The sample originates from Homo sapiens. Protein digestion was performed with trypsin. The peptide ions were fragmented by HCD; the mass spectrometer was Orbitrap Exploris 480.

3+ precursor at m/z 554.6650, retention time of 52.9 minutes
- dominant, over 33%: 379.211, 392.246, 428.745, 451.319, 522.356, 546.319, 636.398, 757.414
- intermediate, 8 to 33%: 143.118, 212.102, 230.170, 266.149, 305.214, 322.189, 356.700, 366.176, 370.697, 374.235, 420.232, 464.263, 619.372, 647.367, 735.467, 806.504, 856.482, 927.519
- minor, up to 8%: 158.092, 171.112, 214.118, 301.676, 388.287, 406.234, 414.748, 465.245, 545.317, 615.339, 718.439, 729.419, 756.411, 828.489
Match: (tmtpro)-SPGPNVAVNAK(tmtpro) (prob. 0.99)
Elemental formula: C61[13C]14H126N16[15N]4O21 | Mass error: -1.6 ppm | Backbone bonds with an ion: 8 of 10 | Protein: Basement membrane-specific heparan sulfate proteoglycan core protein (HSPG2, P98160) | Location: 4319-4329
Annotated peaks: VA-CO internal 143.118, VA internal 171.112, PN internal 212.102, NV internal 214.118, intact tag 305.214, PGPN internal 366.176, b(1) 392.246, y(1) 451.319, PGPNV internal 465.245, y(2) 522.356, b(3) 546.319, y(3)-NH3 619.372, y(3) 636.398, y(4)-NH3 718.439, a(5) 729.419, y(4) 735.467, b(5) 757.414, y(5) 806.504, a(6) 828.489, b(6) 856.482, b(7) 927.519